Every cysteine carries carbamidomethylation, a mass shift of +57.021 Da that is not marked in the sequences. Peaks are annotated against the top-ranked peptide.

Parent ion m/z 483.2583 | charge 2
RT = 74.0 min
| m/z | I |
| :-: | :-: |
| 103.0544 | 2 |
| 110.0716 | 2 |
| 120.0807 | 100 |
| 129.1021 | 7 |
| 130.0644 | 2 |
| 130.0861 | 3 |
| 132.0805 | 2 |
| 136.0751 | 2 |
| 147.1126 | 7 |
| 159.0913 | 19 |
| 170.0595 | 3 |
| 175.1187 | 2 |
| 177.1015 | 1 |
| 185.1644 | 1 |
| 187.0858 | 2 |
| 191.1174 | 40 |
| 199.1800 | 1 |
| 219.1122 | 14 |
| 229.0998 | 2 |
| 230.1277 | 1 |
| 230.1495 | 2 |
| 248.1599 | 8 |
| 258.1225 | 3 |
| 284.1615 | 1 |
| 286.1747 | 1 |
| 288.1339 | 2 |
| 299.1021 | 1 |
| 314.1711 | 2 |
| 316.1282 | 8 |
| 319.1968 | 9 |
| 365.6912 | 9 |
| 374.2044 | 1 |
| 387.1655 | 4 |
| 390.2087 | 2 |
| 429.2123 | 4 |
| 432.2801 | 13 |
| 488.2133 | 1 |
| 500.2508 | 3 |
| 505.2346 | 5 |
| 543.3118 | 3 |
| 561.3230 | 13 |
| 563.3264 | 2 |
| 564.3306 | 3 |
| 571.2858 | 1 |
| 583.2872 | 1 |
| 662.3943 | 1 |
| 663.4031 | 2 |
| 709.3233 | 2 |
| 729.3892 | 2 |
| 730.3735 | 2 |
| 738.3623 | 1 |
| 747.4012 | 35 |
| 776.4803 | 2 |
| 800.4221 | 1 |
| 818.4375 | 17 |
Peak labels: 120.0807 immonium F, 191.1174 a2, 747.4012 y6, 159.0913 immonium W, 818.4375 y7, 219.1122 b2, 561.3230 y5, 432.2801 y4, 319.1968 y3, 365.6912 y6-NH3²⁺, 316.1282 int WE, 248.1599 y2, 129.1021 y1-H2O, 147.1126 y1, 429.2123 int WEL, 387.1655 int AWE, 258.1225 int AW, 130.0861 y1-NH3, 500.2508 int AWEL, 543.3118 y5-H2O, 729.3892 y6-H2O, 314.1711 int ELA, 230.1495 y2-H2O, 730.3735 y6-NH3, 288.1339 int WE-CO, 374.2044 y6²⁺, 286.1747 int LAT, 800.4221 y7-H2O, 230.1277 int AW-CO
ID: FAWELATK
Confidence: 0.99
Elemental formula: C47H68N10O12
Share of listed intensity explained: 88%
Cleavages seen: 7 of 7
Order not shown by the fragments: none

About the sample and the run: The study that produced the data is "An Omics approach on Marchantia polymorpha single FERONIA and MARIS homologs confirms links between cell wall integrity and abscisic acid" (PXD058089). The sample was taken from Marchantia polymorpha. Sample details: run type: fraction series; material: thallus with rhizoids; pooled conditions: Tak-1, Tak-2, Mpfer-1, Mpmri-1; extract: strong cation exchange fractionation; fraction: SCX fraction 8. The proteins underwent trypsin digestion. The mass spectrometer used was Q Exactive Plus, with HCD as the fragmentation method.